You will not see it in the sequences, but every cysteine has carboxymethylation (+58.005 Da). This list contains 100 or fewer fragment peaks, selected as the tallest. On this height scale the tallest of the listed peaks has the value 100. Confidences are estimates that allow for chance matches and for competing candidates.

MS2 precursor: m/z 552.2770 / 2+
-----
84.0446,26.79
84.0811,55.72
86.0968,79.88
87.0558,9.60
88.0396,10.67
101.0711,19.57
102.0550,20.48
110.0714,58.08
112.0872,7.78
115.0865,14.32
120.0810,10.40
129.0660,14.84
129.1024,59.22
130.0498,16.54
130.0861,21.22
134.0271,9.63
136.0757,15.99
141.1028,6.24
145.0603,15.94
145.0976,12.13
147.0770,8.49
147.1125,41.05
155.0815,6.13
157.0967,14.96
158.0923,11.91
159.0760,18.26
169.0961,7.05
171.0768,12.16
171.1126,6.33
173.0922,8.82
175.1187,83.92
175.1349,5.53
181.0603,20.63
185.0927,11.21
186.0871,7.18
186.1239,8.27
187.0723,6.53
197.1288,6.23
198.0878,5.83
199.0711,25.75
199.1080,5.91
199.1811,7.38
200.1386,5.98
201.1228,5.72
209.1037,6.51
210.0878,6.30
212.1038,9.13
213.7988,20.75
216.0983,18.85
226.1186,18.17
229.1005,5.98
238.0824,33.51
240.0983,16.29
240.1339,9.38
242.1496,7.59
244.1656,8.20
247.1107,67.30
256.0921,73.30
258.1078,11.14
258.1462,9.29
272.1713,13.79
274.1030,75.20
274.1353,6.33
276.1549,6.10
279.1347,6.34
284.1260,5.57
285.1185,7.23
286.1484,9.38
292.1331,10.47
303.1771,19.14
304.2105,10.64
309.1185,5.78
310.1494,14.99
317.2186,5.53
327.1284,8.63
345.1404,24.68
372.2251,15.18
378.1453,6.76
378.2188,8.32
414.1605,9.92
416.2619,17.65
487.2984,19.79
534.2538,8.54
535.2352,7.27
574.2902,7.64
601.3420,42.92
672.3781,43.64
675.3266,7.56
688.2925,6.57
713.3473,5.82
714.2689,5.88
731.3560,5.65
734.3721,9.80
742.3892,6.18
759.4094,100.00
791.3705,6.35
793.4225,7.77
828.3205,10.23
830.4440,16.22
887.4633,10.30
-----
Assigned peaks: 175.1187 (y1 +R), 303.1771 (y2 +Q), 416.2619 (y3 +L), 487.2984 (y4 +A), 601.3420 (y5 +N), 672.3781 (y6 +A), 759.4094 (y7 +S), 830.4440 (y8 +A), 887.4633 (y9 +G), 130.0498 (b1 +(+42.01)-S), 274.1030 (b3 +SG), 345.1404 (b4 +A), 688.2925 (b8), 158.0923 (y1-NH3), 286.1484 (y2-NH3), 742.3892 (y7-NH3), 199.0711 (b2-H2O), 256.0921 (b3-H2O), 327.1284 (b4-H2O), 414.1605 (b5-H2O), 102.0550 (a1), 129.0660 (internal-GA), 145.0603 (internal-SG), 159.0760 (internal-AS), 186.0871 (internal-AN), 198.0878 (internal-SGA-H2O), 216.0983 (internal-SGA), 242.1496 (internal-LQ), 84.0446 (imm(Q-NH3)), 86.0968 (imm(L/I)), 87.0558 (imm(N)), 101.0711 (imm(Q)), 112.0872 (imm(R-NH3))
Suggested sequence: (+42.01)-SSGASANALQR
Posterior probability: 99%
Modified residues: acetylation on the N-terminus; Theoretical neutral mass: 1102.5367 Da; Precursor mass error: +2.5 ppm; Matched intensity: 50%; Bonds covered: 10 of 10; Protein's organism: Callithrix jacchus

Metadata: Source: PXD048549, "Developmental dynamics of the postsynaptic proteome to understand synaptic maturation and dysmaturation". Species listed for the study: Callithrix jacchus and Mus musculus. Protein cleavage by trypsin. Instrument = Q Exactive HF-X; fragmentation = HCD.